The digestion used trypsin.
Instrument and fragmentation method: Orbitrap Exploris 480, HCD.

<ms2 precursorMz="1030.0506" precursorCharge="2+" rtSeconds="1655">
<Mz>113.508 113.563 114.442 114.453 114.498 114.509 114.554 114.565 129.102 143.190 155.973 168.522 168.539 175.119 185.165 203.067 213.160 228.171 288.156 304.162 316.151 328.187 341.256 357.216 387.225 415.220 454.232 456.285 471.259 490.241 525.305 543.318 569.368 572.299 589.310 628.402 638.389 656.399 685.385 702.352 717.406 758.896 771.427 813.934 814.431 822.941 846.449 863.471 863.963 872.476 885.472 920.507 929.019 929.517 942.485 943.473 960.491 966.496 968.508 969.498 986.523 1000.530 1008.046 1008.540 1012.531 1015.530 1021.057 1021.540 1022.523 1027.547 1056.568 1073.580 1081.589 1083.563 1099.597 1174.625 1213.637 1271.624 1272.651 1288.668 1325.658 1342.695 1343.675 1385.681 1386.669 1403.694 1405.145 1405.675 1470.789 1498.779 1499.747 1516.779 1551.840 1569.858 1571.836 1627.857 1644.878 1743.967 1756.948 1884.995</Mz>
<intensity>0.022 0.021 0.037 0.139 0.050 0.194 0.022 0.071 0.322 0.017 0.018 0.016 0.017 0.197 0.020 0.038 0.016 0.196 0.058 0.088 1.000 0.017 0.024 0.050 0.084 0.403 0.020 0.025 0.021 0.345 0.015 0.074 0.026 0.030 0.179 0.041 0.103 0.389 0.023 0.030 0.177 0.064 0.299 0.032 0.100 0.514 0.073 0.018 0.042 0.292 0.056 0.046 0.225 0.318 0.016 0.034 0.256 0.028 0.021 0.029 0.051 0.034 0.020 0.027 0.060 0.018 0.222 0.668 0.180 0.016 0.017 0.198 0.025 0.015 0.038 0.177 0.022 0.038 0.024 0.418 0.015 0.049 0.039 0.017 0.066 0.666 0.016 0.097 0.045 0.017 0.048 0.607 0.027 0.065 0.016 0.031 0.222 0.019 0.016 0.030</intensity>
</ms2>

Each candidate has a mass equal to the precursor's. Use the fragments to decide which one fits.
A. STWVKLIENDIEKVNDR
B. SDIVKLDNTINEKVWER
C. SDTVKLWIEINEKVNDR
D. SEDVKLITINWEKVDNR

The answer is SDIVKLDNTINEKVWER, option B.

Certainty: near certain, 99%
What each peak is: y(1) 175.12 | int. IV-CO 185.17 | b(2) 203.07 | int. IV 213.16 | int. VK 228.17 | a(3) 288.16 | y(2) 304.16 | b(3) 316.15 | int. DIV 328.19 | int. IVK 341.26 | int. KLD 357.22 | a(4) 387.23 | b(4) 415.22 | int. DIVK 456.29 | int. KLDN 471.26 | y(3) 490.24 | b(5)-H2O 525.31 | b(5) 543.32 | y(4) 589.31 | a(6) 628.40 | b(6)-H2O 638.39 | b(6) 656.40 | y(11) 2+ 702.35 | y(5) 717.41 | y(12) 2+ 758.90 | b(7) 771.43 | y(13)-H2O 2+ 813.93 | y(13)-NH3 2+ 814.43 | y(13) 2+ 822.94 | y(6) 846.45 | y(14)-H2O 2+ 863.47 | y(14)-NH3 2+ 863.96 | y(14) 2+ 872.48 | b(8) 885.47 | y(15)-NH3 2+ 920.51 | y(15) 2+ 929.02 | y(15) 2+ isotope 929.52 | y(7)-H2O 942.49 | y(7)-NH3 943.47 | y(7) 960.49 | b(9)-H2O 968.51 | b(9)-NH3 969.50 | b(9) 986.52 | prec-NH3 2+ 1021.54 | y(8) 1073.58 | b(10)-H2O 1081.59 | b(10) 1099.60 | y(9) 1174.63 | b(11) 1213.64 | y(10) 1288.67 | b(12)-NH3 1325.66 | b(12) 1342.70 | y(11)-H2O 1385.68 | y(11)-NH3 1386.67 | y(11) 1403.69 | b(13) 1470.79 | y(12)-H2O 1498.78 | y(12)-NH3 1499.75 | y(12) 1516.78 | b(14)-H2O 1551.84 | b(14) 1569.86 | y(13)-NH3 1627.86 | y(13) 1644.88